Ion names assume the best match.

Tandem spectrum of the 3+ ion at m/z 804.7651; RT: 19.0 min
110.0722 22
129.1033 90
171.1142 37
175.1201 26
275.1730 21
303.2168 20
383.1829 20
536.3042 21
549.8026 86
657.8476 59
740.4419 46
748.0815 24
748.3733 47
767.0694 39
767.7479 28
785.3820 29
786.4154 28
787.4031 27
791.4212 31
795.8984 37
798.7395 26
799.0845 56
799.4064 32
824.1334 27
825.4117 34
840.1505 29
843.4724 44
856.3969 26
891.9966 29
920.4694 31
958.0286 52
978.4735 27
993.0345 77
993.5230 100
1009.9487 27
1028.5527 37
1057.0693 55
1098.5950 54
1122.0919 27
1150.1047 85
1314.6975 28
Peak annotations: 175.1201 [y1 +R], 843.4724 [y8], 1098.5950 [y11 +PGT], 549.8026 [y11^2], 891.9966 [y17^2], 993.0345 [y19^2 +AM], 1028.5527 [y20^2 +A], 1057.0693 [y21^2 +G], 1150.1047 [y23^2 +GE], 767.0694 [y23^3], 171.1142 [b2 +IG], 1314.6975 [b13], 657.8476 [b13^2], 920.4694 [b19^2], 799.0845 [p-NH3^3]
Assignment: IGEGAAMIRTKGEPGTGNVVEAVR (0.90)
Modified residues: none
Elemental formula: C101H174N32O34S
Monoisotopic mass: 2411.2591 Da
Precursor error: +6.0 ppm
Explained intensity: 45%
Backbone bonds with an ion: 10 of 23
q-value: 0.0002
From protein: Pyridoxal 5'-phosphate synthase subunit PdxS (pdxS, A0A8S0XAI0)
Observed mass: 2411.273 Da

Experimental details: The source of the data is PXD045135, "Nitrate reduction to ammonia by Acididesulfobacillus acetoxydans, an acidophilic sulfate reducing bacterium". Sample from Acididesulfobacillus acetoxydans. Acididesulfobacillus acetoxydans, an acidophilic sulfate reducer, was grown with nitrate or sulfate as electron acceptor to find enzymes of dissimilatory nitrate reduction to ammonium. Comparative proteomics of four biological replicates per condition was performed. The sample: strain: DSM 29876; material: cells; medium: anoxic basal medium with glycerol and yeast extract; time: mid-exponential phase; treatment: sulfate as electron acceptor (20 mM sulfate). The sample was digested using trypsin. For these measurements the instrument was Orbitrap Exploris 480 and fragmentation was done by HCD.